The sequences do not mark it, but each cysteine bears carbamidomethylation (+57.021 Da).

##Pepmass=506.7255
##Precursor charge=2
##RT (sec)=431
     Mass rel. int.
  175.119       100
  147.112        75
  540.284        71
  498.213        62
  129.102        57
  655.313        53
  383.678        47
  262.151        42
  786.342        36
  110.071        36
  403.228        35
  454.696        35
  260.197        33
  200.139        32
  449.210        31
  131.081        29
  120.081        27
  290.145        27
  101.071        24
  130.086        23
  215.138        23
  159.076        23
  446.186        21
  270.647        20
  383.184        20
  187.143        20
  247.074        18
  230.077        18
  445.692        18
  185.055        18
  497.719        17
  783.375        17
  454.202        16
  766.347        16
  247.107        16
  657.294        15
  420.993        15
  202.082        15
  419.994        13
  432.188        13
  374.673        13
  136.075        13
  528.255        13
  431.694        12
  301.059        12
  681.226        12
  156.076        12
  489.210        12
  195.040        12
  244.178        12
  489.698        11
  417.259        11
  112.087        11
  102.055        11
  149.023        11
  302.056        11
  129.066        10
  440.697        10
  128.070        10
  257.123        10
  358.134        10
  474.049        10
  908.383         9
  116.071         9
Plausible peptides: {"DNQDHLDR": "99%"}
Mods: none
Chemical formula: C39H61N15O17
Theoretical neutral mass: 1011.4370 Da
Precursor error: -0.5 ppm
Matched intensity: 43%
Bonds covered: 7 of 7
Neutral mass: 1011.436 Da
Peak identities: 101.071 is imm(Q), 110.071 is imm(H), 112.087 is imm(R-NH3), 175.119 is y1, 202.082 is a2, 230.077 is b2, 270.647 is y4++, 290.145 is y2, 358.134 is b3, 383.184 is y6-H2O++, 383.678 is y6-NH3++, 403.228 is y3, 440.697 is y7-NH3++, 449.210 is y7++, 497.719 is parent-H2O++, 498.213 is parent-NH3++, 540.284 is y4, 655.313 is y5, 766.347 is y6-NH3, 783.375 is y6

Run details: Derived from Marchantia polymorpha. Sample conditions: run type: fraction series; material: thallus with rhizoids; pooled conditions: Tak-1, Tak-2, Mpfer-1, Mpmri-1; extract: strong cation exchange fractionation; fraction: SCX fraction 5. The digest was prepared with trypsin. Spectra were recorded on Q Exactive Plus using HCD fragmentation.